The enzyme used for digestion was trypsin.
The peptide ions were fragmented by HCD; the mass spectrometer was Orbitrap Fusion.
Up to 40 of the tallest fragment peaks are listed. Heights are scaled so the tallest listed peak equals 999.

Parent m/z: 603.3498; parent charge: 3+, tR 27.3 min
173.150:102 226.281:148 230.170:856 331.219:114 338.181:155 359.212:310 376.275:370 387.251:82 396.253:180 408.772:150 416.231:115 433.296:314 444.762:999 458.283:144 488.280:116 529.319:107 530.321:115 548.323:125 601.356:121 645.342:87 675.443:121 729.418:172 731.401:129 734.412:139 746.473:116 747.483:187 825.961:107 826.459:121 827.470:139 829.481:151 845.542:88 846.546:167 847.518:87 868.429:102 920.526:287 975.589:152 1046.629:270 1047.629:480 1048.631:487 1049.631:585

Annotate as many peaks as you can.
376.275: y1 +K[TMT6plex], 433.296: y2 +G, 548.323: y3 +D, 920.526: y7, 387.251: b3++ +[TMT6plex]-K[TMT6plex]GE, 444.762: b4++ +N[Deamidated], 488.280: b5++ +S, 230.170: whole tag

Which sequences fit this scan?
[TMT6plex]-K[TMT6plex]GEN[Deamidated]SVSVDGK[TMT6plex] - high

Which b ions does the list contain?
b3, b4 and b5.

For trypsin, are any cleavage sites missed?
Missed sites: 1, after K1.

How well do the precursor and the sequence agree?
Error in ppm: -1.1 (calculated m/z 603.3505).

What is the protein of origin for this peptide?
AP-3 complex subunit delta-1 (AP3D1, O14617), residues 1122 to 1132.